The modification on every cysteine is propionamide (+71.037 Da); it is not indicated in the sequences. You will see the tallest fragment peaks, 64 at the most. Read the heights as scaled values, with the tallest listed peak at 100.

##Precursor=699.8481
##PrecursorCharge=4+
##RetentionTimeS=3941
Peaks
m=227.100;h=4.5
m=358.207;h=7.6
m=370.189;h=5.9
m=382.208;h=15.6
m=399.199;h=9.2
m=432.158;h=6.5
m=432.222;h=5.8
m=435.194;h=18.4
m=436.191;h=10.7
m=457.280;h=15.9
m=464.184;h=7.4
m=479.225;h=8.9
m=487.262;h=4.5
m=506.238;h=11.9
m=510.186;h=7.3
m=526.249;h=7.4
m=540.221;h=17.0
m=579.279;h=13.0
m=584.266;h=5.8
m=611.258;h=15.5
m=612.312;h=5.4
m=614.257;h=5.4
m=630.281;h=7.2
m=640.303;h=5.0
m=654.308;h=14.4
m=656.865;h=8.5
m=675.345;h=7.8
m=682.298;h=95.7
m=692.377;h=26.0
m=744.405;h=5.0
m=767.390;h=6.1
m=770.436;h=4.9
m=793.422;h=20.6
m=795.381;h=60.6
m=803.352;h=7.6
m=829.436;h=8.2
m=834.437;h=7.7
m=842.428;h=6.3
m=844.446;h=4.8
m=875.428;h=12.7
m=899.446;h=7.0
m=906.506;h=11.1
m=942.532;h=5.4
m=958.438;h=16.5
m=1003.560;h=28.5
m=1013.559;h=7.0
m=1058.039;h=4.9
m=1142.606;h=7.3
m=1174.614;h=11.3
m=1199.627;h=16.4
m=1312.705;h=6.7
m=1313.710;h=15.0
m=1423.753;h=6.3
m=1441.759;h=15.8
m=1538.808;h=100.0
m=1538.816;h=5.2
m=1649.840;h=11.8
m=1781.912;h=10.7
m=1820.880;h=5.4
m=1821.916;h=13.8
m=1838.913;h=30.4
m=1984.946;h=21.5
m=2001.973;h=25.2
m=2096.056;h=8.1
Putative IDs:
1. HIDCAAIYGNEPEIGEALKEDVGPGK (confidence 99%)
Modifications: only the fixed ones
Elemental formula: C121H190N32O42S
Precursor mass error: +7.0 ppm
Explained intensity: 63%
Bond coverage: 17 of 25
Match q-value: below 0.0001
Protein: Aldo-keto reductase family 1 member A1 (AKR1A1, P14550)
Protein positions: 43-68
Protein's organism: Homo sapiens
Order taken from the database: H1-C4, K19-D21, G23-K26
What each peak is: 358.207 y4 | 432.158 internal DCAA | 457.280 y5 | 526.249 internal PEIGE | 540.221 b4 | 611.258 b5 | 654.308 a6 | 656.865 y13++ | 682.298 b6 | 767.390 a7 | 795.381 b7 | 829.436 y8 | 834.437 y16++ | 942.532 y9 | 958.438 b8 | 1013.559 y10 | 1058.039 y20++ | 1142.606 y11 | 1199.627 y12 | 1312.705 y13 | 1423.753 y14-H2O | 1441.759 y14 | 1538.808 y15 | 1649.840 y16-H2O | 1781.912 y17 | 1820.880 y18-H2O | 1821.916 y18-NH3 | 1838.913 y18 | 1984.946 y19-NH3 | 2001.973 y19

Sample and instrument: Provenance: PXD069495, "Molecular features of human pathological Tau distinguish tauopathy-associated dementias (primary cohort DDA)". Organism(s): Homo sapiens. The sample: material: cerebral cortex; clinical group: Alzheimer disease; extract: sarkosyl-insoluble fraction. The proteins were cleaved with trypsin. The data come from timsTOF Pro.